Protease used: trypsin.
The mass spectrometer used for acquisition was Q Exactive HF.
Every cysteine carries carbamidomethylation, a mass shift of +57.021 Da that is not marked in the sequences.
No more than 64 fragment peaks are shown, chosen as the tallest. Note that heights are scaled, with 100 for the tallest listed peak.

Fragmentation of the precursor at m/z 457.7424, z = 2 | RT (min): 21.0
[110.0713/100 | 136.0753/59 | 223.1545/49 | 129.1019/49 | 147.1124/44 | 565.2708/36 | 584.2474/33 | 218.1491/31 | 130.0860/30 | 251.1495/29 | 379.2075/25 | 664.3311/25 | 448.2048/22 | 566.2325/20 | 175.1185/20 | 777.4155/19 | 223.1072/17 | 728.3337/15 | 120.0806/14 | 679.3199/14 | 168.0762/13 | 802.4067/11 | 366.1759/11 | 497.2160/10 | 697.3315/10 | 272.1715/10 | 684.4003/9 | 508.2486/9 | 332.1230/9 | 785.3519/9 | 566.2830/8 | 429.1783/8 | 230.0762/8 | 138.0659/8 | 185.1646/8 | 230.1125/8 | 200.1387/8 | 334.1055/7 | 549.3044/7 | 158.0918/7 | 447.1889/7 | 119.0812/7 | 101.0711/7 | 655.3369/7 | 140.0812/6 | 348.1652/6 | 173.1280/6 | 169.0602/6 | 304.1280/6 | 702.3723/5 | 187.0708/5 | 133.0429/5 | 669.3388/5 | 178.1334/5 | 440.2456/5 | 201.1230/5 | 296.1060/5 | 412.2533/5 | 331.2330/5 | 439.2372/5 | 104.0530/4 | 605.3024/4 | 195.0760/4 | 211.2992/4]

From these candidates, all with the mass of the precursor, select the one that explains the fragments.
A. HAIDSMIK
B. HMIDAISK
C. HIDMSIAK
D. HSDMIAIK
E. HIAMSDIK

Candidate C. Counting the matched b and y ions gives 2 for A, 3 for B, 11 for C, 4 for D and 4 for E.

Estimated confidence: very high
Peak identities:
mz,ion
104.05,imm M
110.07,imm H
129.10,y1-H2O
130.09,y1-NH3
147.11,y1
200.14,y2-H2O
201.12,y2-NH3
218.15,y2
223.15,a2
251.15,b2
331.23,y3
334.11,int. DMS
348.17,b3-H2O
366.18,b3
447.19,int. IDMS
497.22,b4
549.30,y5
566.23,b5-H2O
584.25,b5
664.33,y6
669.34,a6
679.32,b6-H2O
697.33,b6
777.42,y7
Likely also present: QGYGEGFR [z=2] - y1 175.12, y3 379.21, y4 508.25, y5 565.27, y6 728.33, y7 785.35